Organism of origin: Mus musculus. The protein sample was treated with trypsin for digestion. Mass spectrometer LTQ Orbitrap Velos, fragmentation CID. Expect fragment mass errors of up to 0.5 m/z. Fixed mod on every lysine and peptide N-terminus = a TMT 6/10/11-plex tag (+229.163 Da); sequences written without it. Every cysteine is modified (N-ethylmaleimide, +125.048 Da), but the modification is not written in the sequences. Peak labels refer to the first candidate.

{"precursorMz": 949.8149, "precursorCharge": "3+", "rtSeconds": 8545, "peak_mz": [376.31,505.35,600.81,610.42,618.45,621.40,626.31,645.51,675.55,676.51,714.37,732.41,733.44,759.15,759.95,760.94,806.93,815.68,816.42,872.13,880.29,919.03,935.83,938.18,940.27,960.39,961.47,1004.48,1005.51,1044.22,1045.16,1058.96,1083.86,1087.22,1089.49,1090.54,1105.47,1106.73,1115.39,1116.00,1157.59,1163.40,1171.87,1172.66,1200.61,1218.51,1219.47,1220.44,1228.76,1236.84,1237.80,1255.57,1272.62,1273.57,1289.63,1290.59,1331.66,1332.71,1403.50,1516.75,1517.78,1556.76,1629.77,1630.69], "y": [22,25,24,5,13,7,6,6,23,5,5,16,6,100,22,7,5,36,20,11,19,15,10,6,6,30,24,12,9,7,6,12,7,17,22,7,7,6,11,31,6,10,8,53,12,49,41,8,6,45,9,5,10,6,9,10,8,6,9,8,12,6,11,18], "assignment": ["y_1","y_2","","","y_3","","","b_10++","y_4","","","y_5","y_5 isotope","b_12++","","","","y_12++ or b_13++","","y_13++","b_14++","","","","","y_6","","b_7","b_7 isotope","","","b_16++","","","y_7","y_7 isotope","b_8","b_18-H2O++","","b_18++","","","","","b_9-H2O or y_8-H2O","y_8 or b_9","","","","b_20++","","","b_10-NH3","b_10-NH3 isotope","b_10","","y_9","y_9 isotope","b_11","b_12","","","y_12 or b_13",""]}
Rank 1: MAEDQAETIANLIEECGGLEK
Match confidence: very high
PTMs: only the fixed ones
Molecular formula: C115[13C]8H201N27[15N]2O43S2
Mass error: +5.1 ppm
Matched intensity: 59%
Cleavages seen: 12 of 20
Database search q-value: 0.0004
Protein: Importin subunit alpha-3 (Kpna4, O35343)
Protein's organism: Mus musculus
Measured neutral mass: 2846.423 Da
Residues whose order the peaks leave open: M1-E7, I9-A10, I13-E14